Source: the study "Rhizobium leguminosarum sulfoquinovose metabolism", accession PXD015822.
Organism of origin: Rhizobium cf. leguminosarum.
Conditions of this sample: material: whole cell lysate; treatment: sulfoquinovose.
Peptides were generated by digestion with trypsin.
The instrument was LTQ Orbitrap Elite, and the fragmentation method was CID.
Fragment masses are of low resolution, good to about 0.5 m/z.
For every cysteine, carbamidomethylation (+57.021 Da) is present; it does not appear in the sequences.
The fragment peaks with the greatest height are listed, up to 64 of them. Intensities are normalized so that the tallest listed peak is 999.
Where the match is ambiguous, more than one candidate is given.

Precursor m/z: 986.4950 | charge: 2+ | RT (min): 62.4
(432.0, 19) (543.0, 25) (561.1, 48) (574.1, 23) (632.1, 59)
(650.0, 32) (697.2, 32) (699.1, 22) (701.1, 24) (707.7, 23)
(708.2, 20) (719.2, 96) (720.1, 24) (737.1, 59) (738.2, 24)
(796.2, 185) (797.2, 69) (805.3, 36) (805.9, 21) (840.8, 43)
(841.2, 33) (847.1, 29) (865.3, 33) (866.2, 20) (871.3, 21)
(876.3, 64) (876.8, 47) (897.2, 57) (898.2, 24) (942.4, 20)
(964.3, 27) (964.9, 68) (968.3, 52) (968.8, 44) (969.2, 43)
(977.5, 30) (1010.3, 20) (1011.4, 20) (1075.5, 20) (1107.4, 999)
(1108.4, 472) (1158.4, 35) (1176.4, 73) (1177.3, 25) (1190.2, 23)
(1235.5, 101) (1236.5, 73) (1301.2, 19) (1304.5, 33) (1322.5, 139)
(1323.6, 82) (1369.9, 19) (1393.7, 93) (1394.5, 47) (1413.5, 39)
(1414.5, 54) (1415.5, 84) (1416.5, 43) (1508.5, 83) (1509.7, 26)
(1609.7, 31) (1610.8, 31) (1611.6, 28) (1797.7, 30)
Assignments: y9+ (1107.4); y9+ isotope (1108.4); y6+ (796.2); y11+ (1322.5); y10+ (1235.5); b8-H2O+ (719.2); y12+ (1393.7); y13+ (1508.5); y11+ isotope (1323.6); b12+ (1176.4); y10+ isotope (1236.5); y6+ isotope (797.2); y16++ (876.3); b7-H2O+ (632.1); b8+ (737.1); y7+ (897.2); b6-H2O+ (561.1); y12+ isotope (1394.5); y15++ (840.8); y14++ (805.3); b12-H2O+ (1158.4); y11-H2O+ (1304.5); b9+ (865.3); y12++ (697.2); b7+ (650.0); y14+ isotope (1610.8); y14+ (1609.7); b17+ (1797.7); parent-H2O++ (977.5); b9-H2O+ (847.1); y13+ isotope (1509.7); b12+ isotope (1177.3); b8+ isotope (738.2); y7+ isotope (898.2); y5+ (699.1); b9+ isotope (866.2); b11+ (1075.5); y8+ (1010.3)
Best hit: GYAATDASKPLTPFTFER (very high, 99%)
Modifications: none | Formula: C90H134N22O28 | Precursor mass error: +0.8 ppm | Bond coverage: 13 of 17 | Neutral mass: 1970.975 Da | Residues the ladder does not order: G1-Y2, F14-E17